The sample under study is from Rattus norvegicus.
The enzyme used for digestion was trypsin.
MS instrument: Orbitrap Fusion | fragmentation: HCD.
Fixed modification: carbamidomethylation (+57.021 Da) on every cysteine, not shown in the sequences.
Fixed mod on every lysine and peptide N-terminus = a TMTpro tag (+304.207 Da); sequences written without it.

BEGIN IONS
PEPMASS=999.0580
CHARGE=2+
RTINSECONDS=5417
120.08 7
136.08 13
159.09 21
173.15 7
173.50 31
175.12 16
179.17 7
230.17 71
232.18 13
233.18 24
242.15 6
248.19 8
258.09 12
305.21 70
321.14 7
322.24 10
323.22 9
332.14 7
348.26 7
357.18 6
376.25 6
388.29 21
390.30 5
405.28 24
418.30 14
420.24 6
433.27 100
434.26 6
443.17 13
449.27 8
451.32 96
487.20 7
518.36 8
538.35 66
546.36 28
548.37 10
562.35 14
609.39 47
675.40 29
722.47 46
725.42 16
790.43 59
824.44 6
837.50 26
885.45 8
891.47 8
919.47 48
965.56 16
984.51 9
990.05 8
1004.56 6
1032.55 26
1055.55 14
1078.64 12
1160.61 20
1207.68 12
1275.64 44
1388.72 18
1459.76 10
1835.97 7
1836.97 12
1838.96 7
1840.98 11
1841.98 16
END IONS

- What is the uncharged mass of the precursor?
  It comes to 1996.101 Da, via (m/z − 1.00728) × 2.

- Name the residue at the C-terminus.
  K = lysine.

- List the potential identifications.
  QLEDELQDLASK
Posterior probability: 99%
Not ruled out: -

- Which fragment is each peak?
  LQ internal (242.15); tag ion (305.21); LQD internal (357.18); a1 (405.28); b1 (433.27); y1 (451.32); LEDE internal (487.20); a2 (518.36); y2 (538.35); b2 (546.36); y3 (609.39); b3 (675.40); y4 (722.47); b4 (790.43); y5 (837.50); a5 (891.47); b5 (919.47); y6 (965.56); parent-18^2 (990.05); a6 (1004.56); b6 (1032.55); y7 (1078.64); b7 (1160.61); y8 (1207.68); b8 (1275.64); b9 (1388.72); b10 (1459.76)

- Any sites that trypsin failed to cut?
  Missed sites: 0.

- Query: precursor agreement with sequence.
  The error is +2.0 ppm relative to the theoretical m/z of 999.0560.

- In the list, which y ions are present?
  y1, y2, y3, y4, y5, y6, y7 and y8.

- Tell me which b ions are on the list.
  b1, b2, b3, b4, b5, b6, b7, b8, b9 and b10.